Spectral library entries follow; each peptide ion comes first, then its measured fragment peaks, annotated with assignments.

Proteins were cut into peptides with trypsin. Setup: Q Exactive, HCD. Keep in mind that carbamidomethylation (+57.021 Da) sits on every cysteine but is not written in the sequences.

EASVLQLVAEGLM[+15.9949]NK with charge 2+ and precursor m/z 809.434
120.0811 492
129.1024 127 y1-H2O
136.0759 252
143.1180 106 internal VA-CO
159.0764 162 internal AS
159.0916 126
171.1130 105 internal VA
173.0919 113 a2
175.1191 354
183.1492 147
185.1283 131
187.0716 156 internal EG
187.1076 137 internal SV
199.1802 115
201.0869 140 b2
201.1232 179
211.1445 116
213.1601 106 internal VL
215.1391 202
228.1345 105
240.1344 111
242.1497 257 internal LQ
243.1329 260
258.1090 134 internal AEG
261.1571 154 y2
270.1084 460 b3-H2O
282.1812 151
288.1188 268 b3
323.1715 140
341.1816 257
351.1674 148
369.1768 634 b4-H2O
383.1898 110
387.1872 284 b4
408.1915 240 y3
472.2762 105
482.2619 280 b5-H2O
500.2815 137
578.2972 445 y5
610.3185 114 b6-H2O
628.3260 136 b6
696.3825 233
707.3387 369 y6
708.3322 119
714.3802 224 y7-CH4SO
718.3577 151
723.4034 178 b7-H2O
741.4186 145 b7
761.3550 105 y7-NH3
778.3765 999 y7
793.4089 102
813.4481 226 y8-CH4SO
877.4443 845 y8
926.5313 209 y9-CH4SO
934.4967 117
949.4563 127
990.5306 671 y9
1005.4998 195
1026.5410 195
1054.5974 140
1101.5623 250 y10-NH3
1118.5862 672 y10
1167.6831 158
1231.6721 473 y11
Confidence in the match: high, 99%

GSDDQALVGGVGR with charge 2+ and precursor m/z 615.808
86.0973 142 imm L/I
88.0400 34 imm D
96.7748 92
99.0559 28
117.0664 37 a2
145.0610 78 b2
173.0926 32
173.1285 259
175.1189 91 y1
201.0869 70
201.1234 141
226.1194 33
232.1398 154 y2
242.0773 85 b3-H2O
244.0927 95 internal DQ
254.1144 51
272.1238 36
303.1784 60
315.1289 33 internal DQA
318.0921 31 internal SDD
325.1512 28
357.1046 75 b4-H2O
359.1195 39 internal DDQ
371.1907 55
375.1145 149 b4
388.2298 149 y4
392.1405 37
394.1714 32
404.2248 32
412.1837 34
445.2514 999 y5
472.2462 30
475.2595 29
485.1594 33 b5-H2O
503.1715 83 b5
529.2731 84
544.3203 789 y6
546.3036 125
556.2003 94 b6-H2O
557.1927 86
574.2083 90 b6
586.2949 262
629.3342 171
652.2621 32
657.4036 763 y7
685.3630 155
686.3630 215
687.2802 28
728.4409 650 y8
730.3806 164
773.4256 38
798.4499 31
799.4426 99
839.4663 63 y9-NH3
843.4633 74
856.5009 141 y9
886.4764 122
901.4882 56
930.4556 28
957.5102 82
971.5170 69 y10
1028.5480 29
1030.5221 65
1031.5320 106
Confidence in the match: high, 99%

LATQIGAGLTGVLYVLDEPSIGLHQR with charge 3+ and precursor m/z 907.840
197.1286 156 internal LT-H2O
201.1235 132 internal SI
212.1033 156 internal TQ-H2O
215.1391 139 internal LT
230.1142 676 internal TQ
242.1502 171 internal QI
245.1132 224
246.0912 155
268.1658 171 b3-H2O
283.1404 166 internal ATQ-H2O
285.1950 132
286.1783 149 b3
299.1716 143 internal QIG
301.1537 141 internal ATQ
303.1789 148 y2
325.1874 130 internal TQI-H2O
343.1987 169 internal TQI
359.1744 197
396.2253 401 b4-H2O
414.2355 566 b4
440.2395 220 y3
454.2622 289 y8(2+)
499.3339 140
509.3104 165 b5-H2O
510.2903 145 b5-NH3
514.3021 143
527.3231 301 b5
538.2999 201
556.3102 170
610.3442 418 y5
669.3976 187
758.3437 162
771.4003 146
813.4448 166
820.4449 159 y14(2+)
832.4597 151
887.4632 129
898.4781 352 y16(2+)
909.5240 154
925.5576 142
931.5267 175
949.0121 196 y17(2+)
983.5515 137 b11
1029.5651 166
1034.0704 265 y19(2+)
1036.5546 712 y9
1069.5869 201 y20(2+)
1082.6274 131 b12
1098.0959 907 y21(2+)
1142.6525 135
1151.5820 958 y10
1154.6307 490 y22(2+)
1157.5858 142
1193.6936 367
1209.5820 131
1210.6215 147
1216.6060 132
1261.6326 147
1264.6656 999 y11
1271.6769 138
1342.7245 172
1363.7340 636 y12
1526.7972 567 y13
1639.8850 429 y14
Confidence in the match: high, 99%